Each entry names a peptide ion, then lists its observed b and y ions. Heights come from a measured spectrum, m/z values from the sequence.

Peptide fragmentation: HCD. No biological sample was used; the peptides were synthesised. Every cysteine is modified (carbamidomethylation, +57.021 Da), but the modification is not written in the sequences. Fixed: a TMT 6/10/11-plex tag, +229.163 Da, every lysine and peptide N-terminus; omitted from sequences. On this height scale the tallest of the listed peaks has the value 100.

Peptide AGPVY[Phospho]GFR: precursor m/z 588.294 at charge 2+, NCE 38
175.12/100 (y1)
301.21/65 (b1)
322.19/12 (y2)
358.23/55 (b2)
379.21/16 (y3)
409.68/3 (y6++)
455.28/7 (b3)
554.35/85 (b4)
622.24/13 (y4)
721.31/5 (y5)
797.38/34 (b5)
818.36/35 (y6)
854.40/53 (b6)
875.38/72 (y7)
1001.47/40 (b7)

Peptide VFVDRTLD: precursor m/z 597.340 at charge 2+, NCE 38
134.04/6 (y1)
247.13/22 (y2)
329.24/80 (b1)
423.76/100 (b5++)
474.28/57 (b6++)
476.31/63 (b2)
504.28/98 (y4)
530.82/44 (b7++)
575.38/42 (b3)
619.30/19 (y5)
690.40/89 (b4)
718.37/20 (y6)
865.44/84 (y7)

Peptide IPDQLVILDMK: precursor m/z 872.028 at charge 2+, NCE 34
343.25/100 (b1)
376.28/12 (y1)
507.32/38 (y2)
555.33/19 (b3)
622.34/8 (y3)
683.39/4 (b4)
735.43/9 (y4)
796.48/4 (b5)
848.51/9 (y5)
895.55/5 (b6)
947.58/5 (y6)
1008.63/3 (b7)
1060.66/2 (y7)
1121.71/1 (b8)
1188.72/4 (y8)
1236.74/4 (b9)
1400.80/12 (y10)

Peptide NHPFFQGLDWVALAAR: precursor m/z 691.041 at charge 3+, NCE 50
175.12/22 (y1)
241.14/12 (b2++)
246.16/3 (y2)
289.67/4 (b3++)
317.19/3 (y3)
344.21/86 (b1)
363.20/5 (b4++)
430.28/4 (y4)
481.27/100 (b2)
501.31/10 (y5)
578.32/3 (b3)
600.38/6 (y6)
725.39/4 (b4)
786.46/9 (y7)
901.49/2 (y8)
1071.59/1 (y10)

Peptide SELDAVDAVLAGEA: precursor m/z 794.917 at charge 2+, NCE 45
276.12/2 (y3)
317.20/5 (b1)
446.24/23 (b2)
559.33/12 (b3)
674.36/96 (b4)
745.39/100 (b5)
844.46/12 (b6)
959.49/69 (b7)
1030.51/29 (y11)
1129.59/3 (b9)

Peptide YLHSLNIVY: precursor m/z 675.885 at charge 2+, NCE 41
182.08/3 (y1)
281.15/2 (y2)
365.71/100 (b4++)
393.23/31 (b1)
394.23/5 (y3)
422.25/14 (b5++)
479.27/45 (b6++)
479.77/29 (y8++)
506.32/93 (b2)
535.81/2 (b7++)
643.38/32 (b3)
730.41/20 (b4)
843.49/4 (b5)
957.54/7 (b6)
958.54/5 (y8)

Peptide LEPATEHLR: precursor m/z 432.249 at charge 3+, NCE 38
175.12/28 (y1)
213.13/16 (y3++)
277.66/1 (y4++)
288.20/18 (y2)
328.18/3 (y5++)
343.25/39 (b1)
412.22/1 (y7++)
425.26/27 (y3)
472.30/100 (b2)
554.30/12 (y4)
569.35/4 (b3)
640.39/9 (b4)
655.35/16 (y5)
726.39/5 (y6)
741.43/1 (b5)
823.44/2 (y7)

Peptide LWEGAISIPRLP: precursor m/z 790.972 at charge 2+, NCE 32
343.25/100 (b1)
482.31/49 (y4)
529.33/30 (b2)
595.39/13 (y5)
658.38/40 (b3)
676.90/92 (b10++)
682.42/17 (y6)
715.40/15 (b4)
733.44/37 (b11++)
786.43/24 (b5)
795.51/13 (y7)
899.52/17 (b6)
923.57/37 (y9)
986.55/26 (b7)
1052.61/26 (y10)
1238.69/47 (y11)
1352.79/8 (b10)

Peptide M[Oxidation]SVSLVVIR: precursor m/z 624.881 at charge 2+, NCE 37
175.12/100 (y1)
288.20/8 (y2)
377.21/8 (b1)
387.27/8 (y3)
464.24/3 (b2)
563.31/4 (b3)
599.42/11 (y5)
650.34/13 (b4)
686.46/19 (y6)
763.42/30 (b5)
785.52/61 (y7)
862.49/29 (b6)
872.56/68 (y8)
961.56/15 (b7)

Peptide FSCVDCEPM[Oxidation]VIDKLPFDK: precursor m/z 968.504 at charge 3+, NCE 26
376.28/56 (y1)
377.24/12 (b1)
464.27/6 (b2)
491.30/4 (y2)
603.39/100 (y6++)
624.30/5 (b3)
660.90/7 (y7++)
717.44/7 (y8++)
723.37/6 (b4)
735.42/47 (y4)
766.98/3 (y9++)
838.40/31 (b5)
848.51/9 (y5)
889.02/32 (y11++)
953.54/4 (y12++)
998.43/3 (b6)
1028.50/13 (b13++)
1033.56/17 (y13++)
1085.04/32 (b14++)
1091.07/4 (y14++)
1127.47/17 (b7)
1264.14/5 (y17++)
1264.62/20 (b17++)
1320.79/3 (y7)

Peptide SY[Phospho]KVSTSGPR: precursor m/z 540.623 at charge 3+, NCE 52
175.12/100 (y1)
272.17/37 (y2)
329.19/40 (y3)
416.23/37 (y4)
459.25/33 (b3++)
508.78/11 (b4++)
517.27/25 (y5)
560.23/15 (b2)
604.30/42 (y6)
703.37/15 (y7)